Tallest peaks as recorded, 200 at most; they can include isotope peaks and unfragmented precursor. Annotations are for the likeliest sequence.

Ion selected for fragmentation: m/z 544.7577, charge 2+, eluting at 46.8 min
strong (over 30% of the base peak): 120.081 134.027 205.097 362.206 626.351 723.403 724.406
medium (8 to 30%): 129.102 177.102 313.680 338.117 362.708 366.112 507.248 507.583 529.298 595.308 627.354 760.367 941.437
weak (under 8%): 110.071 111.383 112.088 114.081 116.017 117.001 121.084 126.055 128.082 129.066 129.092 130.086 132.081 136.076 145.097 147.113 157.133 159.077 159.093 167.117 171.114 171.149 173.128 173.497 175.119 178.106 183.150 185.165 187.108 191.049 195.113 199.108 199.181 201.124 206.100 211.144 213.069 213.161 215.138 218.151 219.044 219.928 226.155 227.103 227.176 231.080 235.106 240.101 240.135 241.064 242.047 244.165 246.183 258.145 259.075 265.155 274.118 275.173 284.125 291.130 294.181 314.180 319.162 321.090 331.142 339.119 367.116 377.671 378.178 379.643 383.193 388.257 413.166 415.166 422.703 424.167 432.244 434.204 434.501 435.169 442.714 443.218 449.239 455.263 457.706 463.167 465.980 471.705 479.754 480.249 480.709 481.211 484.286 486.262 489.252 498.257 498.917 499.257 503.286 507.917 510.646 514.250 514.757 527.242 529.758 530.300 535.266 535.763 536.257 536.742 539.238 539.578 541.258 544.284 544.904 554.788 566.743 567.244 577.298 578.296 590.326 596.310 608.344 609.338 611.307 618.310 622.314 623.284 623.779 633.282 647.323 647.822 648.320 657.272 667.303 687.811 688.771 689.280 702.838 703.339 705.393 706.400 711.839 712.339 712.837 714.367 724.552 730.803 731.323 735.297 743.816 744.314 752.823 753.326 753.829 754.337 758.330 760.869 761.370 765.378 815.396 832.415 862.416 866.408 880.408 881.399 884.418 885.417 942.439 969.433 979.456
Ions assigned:
147.113 y1
319.162 y3
432.244 y4
529.298 y5
265.155 y5++
626.351 y6
313.680 y6++
723.403 y7
362.206 y7++
884.418 y8
442.714 y8++
941.437 y9
205.097 b2
366.112 b3
463.167 b4
657.272 b6
129.102 y1-H2O
130.086 y1-NH3
608.344 y6-H2O
705.393 y7-H2O
866.408 y8-H2O
434.204 y8-NH3++
177.102 a2
338.117 a3
435.169 a4
167.117 int. PP-CO
171.114 int. LG
191.049 int. GC(+58.01)-CO
195.113 int. PP
219.044 int. GC(+58.01)
231.080 int. C(+58.01)P-CO
259.075 int. C(+58.01)P
383.193 int. PLGD
480.249 int. PPLGD
577.298 int. PPPLGD
120.081 immonium F
121.084 immonium F isotope
178.106 a2 isotope
206.100 b2 isotope
314.180 y6++ isotope
339.119 a3 isotope
362.708 y7++ isotope
367.116 b3 isotope
443.218 y8++ isotope
530.300 y5 isotope
578.296 int. PPPLGD isotope
627.354 y6 isotope
706.400 y7-H2O isotope
724.406 y7 isotope
885.417 y8 isotope
942.439 y9 isotope
Top candidate: FGC(+58.01)PPPLGDK (99%)
Modifications: carboxymethylation on C3
Elemental formula: C49H73N11O15S
Monoisotopic mass: 1087.5008 Da
Measured neutral mass: 1087.501 Da
Probable second peptide in the scan: IPEGEKVDFDDIQK (3+), giving b2 211.144, y2 275.173, y3 388.257, y4 503.286, y5 618.310, y6 765.378, y7 880.408

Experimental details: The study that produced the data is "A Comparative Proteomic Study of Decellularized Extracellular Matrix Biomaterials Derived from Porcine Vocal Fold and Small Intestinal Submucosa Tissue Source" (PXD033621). The analysed material came from Sus scrofa. Protease: trypsin. The mass spectrometer was Orbitrap Fusion.